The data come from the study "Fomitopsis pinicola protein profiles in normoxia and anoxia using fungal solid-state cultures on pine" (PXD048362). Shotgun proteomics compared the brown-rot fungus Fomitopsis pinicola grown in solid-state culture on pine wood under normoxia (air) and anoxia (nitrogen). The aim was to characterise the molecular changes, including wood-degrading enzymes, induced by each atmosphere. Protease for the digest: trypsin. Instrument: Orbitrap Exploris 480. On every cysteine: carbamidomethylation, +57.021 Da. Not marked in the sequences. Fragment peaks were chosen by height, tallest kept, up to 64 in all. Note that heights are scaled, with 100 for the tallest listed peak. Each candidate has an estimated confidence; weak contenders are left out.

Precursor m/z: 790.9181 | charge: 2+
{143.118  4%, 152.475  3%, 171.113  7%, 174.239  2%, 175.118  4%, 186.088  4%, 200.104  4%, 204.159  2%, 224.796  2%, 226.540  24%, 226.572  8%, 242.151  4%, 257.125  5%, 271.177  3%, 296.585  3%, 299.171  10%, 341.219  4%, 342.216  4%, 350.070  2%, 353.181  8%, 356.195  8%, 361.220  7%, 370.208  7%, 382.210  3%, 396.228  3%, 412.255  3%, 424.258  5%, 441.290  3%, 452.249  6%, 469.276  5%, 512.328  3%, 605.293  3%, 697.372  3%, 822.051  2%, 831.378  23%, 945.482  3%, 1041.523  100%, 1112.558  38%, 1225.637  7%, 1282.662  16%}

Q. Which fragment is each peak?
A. 175.118 -> y1 | 361.220 -> y3 | 605.293 -> y5 | 831.378 -> y7 | 1041.523 -> y9 | 1112.558 -> y10 | 1225.637 -> y11 | 1282.662 -> y12 | 171.113 -> b2 | 299.171 -> b3 | 356.195 -> b4 | 469.276 -> b5 | 452.249 -> b5-NH3 | 143.118 -> a2 | 271.177 -> a3 | 186.088 -> internal QG | 200.104 -> internal AQ | 242.151 -> internal GLA | 257.125 -> internal AQG | 370.208 -> internal AQGL

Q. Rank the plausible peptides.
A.
#1 VAQGLAPLPEEDVSR - secure

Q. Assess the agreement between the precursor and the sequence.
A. m/z calculated: 790.9176. Resulting error: +0.7 ppm.